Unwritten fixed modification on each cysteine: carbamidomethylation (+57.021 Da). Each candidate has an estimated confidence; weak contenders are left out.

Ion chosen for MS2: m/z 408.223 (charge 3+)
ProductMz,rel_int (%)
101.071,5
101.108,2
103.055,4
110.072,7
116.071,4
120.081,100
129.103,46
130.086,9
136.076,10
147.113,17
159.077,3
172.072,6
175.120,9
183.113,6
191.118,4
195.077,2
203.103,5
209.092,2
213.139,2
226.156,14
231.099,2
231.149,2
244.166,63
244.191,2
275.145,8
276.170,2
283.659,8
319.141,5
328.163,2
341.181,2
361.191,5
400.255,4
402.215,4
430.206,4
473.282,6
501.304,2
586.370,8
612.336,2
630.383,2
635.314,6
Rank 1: FKNGFQTGVPK
Reliability: 99%
Theoretical neutral mass: 1221.6506 Da
Source protein: Ribosomal protein L37 (NCU01966, V5IQ48)
Residues the ladder does not order: F1-K2, N3-Q6, G8-V9
Labelled peaks: 147.113 is y1 +K | 244.166 is y2 +P | 400.255 is y4 +GV | 501.304 is y5 +T | 276.170 is b2 +FK | 129.103 is y1-H2O | 130.086 is y1-NH3 | 226.156 is y2-H2O | 612.336 is y6-NH3 | 430.206 is b4-NH3 | 159.077 is int. TG | 172.072 is int. NG | 319.141 is int. NGF | 101.071 is imm. Q | 101.108 is imm. K | 120.081 is imm. F

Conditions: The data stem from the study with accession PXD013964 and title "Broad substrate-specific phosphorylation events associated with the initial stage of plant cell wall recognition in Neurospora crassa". Sample: Neurospora crassa. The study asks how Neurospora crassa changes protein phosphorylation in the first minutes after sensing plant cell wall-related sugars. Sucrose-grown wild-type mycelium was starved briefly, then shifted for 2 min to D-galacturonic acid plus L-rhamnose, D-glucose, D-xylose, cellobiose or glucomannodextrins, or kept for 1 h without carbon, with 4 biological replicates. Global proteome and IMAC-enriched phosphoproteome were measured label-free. Experimental condition: strain: FGSC 2489; genotype: wild type; medium: Vogel's salts, pre-grown on 2% sucrose; treatment: cellobiose; dose: 0.5%; time: 2 minute. Proteins were cut into peptides with trypsin. Instrument = Q Exactive.